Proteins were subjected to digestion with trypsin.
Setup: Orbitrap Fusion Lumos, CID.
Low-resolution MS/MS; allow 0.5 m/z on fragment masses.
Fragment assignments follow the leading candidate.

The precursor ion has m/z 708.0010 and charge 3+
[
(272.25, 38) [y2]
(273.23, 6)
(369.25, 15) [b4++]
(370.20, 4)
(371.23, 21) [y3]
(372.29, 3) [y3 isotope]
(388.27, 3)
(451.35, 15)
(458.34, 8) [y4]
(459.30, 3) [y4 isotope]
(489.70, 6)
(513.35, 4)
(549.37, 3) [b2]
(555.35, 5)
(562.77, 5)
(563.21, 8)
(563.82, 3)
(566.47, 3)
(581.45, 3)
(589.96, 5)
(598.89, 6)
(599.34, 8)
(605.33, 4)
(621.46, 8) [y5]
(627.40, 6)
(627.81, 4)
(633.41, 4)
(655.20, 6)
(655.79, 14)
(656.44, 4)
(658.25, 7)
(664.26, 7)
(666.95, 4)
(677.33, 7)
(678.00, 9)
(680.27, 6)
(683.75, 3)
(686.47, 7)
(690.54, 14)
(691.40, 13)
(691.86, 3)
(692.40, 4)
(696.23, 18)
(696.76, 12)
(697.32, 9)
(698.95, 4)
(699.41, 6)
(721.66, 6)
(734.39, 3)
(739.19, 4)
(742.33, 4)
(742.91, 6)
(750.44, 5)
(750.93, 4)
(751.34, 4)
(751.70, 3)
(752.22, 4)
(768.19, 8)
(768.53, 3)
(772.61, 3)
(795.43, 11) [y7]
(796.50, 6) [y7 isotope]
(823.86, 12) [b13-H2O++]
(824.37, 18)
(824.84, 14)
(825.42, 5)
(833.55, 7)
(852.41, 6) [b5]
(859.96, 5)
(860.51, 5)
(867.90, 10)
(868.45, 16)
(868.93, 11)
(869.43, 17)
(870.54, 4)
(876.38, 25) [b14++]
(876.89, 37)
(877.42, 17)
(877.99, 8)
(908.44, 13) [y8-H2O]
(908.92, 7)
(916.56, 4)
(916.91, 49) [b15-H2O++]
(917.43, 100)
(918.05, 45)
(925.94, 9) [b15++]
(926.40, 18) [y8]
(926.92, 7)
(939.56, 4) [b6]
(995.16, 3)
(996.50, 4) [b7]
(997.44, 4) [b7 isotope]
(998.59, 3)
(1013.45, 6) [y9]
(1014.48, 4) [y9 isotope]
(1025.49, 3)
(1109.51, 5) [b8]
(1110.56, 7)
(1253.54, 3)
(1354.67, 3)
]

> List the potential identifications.
[TMTpro]-DESTDSGLSMSSYSVPR (prob. 99%)

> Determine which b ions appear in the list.
b2, b4, b5, b6, b7, b8, b14 and b15.

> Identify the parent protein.
Transcriptional coactivator YAP1 (YAP1, P46937), residues 395 to 411.

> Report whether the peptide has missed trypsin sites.
Missed sites: 0.

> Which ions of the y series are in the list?
y2, y3, y4, y5, y7, y8 and y9.